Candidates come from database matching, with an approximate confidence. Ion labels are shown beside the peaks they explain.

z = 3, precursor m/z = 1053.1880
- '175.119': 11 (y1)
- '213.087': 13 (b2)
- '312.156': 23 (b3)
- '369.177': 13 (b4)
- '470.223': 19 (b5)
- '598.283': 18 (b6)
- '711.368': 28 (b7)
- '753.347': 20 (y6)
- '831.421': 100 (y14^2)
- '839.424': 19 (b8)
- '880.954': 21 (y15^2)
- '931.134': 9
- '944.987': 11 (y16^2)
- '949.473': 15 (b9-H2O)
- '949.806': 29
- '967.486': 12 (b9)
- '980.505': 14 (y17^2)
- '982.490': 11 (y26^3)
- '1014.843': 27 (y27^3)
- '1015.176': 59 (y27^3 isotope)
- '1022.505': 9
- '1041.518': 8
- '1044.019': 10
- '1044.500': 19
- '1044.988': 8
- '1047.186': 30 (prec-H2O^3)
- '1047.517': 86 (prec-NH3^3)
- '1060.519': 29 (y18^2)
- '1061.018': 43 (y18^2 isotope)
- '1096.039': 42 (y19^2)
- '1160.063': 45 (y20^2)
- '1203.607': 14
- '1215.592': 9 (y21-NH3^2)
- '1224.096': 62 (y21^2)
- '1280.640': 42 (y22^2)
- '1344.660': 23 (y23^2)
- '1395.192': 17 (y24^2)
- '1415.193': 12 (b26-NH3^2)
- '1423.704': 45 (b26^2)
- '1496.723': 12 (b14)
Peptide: DPVGTQLQQAC[Carbamidomethyl]AQVPTSRAPLWPC[Carbamidomethyl]PSHR, probability 99%
Molecular formula: C135H213N43O41S2 | Theoretical neutral mass: 3156.5346 Da | Share of listed intensity explained: 90% | Order taken from the database: P15-W22, P23-S26

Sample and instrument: Recorded for this sample: run type: standard. How were the ions fragmented? By HCD. Material: synthetic peptides.